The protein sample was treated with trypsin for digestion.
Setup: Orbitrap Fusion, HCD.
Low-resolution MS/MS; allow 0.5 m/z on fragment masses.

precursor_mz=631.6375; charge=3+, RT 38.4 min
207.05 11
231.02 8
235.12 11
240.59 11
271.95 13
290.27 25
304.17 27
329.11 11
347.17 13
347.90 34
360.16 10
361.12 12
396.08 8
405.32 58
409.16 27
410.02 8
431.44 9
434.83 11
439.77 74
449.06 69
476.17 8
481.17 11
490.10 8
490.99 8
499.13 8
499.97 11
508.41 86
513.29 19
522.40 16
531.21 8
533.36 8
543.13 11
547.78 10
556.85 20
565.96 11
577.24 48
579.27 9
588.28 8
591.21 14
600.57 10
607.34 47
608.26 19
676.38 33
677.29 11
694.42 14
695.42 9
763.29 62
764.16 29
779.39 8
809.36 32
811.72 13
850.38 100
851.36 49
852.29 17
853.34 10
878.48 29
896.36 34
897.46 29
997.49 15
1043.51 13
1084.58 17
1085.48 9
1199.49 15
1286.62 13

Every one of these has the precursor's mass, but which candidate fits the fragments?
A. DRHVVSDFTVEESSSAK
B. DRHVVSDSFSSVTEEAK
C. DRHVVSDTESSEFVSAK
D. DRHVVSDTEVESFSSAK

Final answer: B, DRHVVSDSFSSVTEEAK.

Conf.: confident
Labelled peaks:
b5^2	304.17
y3-18	329.11
y3	347.17
b6^2	347.90
b7^2	405.32
b3	409.16
b3 iso1	410.02
b12^3 or b8-18^2	439.77
b8^2	449.06
y4	476.17
y9^2	499.13
b4	508.41
b9-18^2	513.29
b9^2	522.40
b10-18^2	556.85
b10^2	565.96
y5	577.24
a5	579.27
b5	607.34
b5 iso1	608.26
y6	676.38
b6	694.42
y7	763.29
y7 iso1	764.16
b7	809.36
y8	850.38
y8 iso1	851.36
b8	896.36
y9	997.49
b9	1043.51
y10	1084.58
y10 iso1	1085.48
y11	1199.49
y12	1286.62